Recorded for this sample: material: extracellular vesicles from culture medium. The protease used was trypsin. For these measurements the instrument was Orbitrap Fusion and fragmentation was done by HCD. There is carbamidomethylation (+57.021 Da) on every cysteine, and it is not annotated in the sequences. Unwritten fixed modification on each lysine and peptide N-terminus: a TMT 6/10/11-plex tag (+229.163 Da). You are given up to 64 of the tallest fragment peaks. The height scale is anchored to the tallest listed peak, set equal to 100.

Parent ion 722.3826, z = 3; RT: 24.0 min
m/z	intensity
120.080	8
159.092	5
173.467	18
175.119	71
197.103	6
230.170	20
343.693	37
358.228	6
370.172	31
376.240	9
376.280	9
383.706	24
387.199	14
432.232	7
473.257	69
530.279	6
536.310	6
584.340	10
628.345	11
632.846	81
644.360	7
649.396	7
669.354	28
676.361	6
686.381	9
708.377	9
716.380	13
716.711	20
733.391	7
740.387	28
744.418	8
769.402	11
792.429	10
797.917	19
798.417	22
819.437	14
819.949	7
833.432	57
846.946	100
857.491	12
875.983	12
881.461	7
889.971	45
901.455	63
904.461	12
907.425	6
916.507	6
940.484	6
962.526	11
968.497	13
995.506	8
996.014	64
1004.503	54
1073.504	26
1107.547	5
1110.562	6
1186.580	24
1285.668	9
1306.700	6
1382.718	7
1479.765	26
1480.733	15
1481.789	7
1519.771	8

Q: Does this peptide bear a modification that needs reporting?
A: Yes, it is modified: deamidation on N3.

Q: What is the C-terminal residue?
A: Arginine (R)

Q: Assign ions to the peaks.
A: immonium W (159.092); y1 (175.119); whole tag (230.170); b5++ (343.693); b2 (358.228); y3-NH3 (370.172); b6-NH3++ (383.706); y3 (387.199); b7-NH3++ (432.232); b3 (473.257); b4 (530.279); y6 (628.345); b11++ (632.846); b5-NH3 (669.354); b12++ (676.361); b5 (686.381); p-H2O+++ (716.380); p-NH3+++ (716.711); y14++ (740.387); b13++ (769.402); b14++ (797.917); b14++ isotope (798.417); b15++ (833.432); y16++ (846.946); b16-NH3++ (881.461); b16++ (889.971); y8 (901.455); y17++ (904.461); b8-NH3 (962.526); b18++ (996.014); y10 (1073.504); y11 (1186.580); y12 (1285.668); y13 (1382.718); y14 (1479.765); b13-H2O (1519.771)

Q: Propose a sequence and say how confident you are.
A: {"GAN(deam)GRPPVIGDSWGALPDR": "confident"}

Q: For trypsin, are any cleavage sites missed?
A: No site was missed.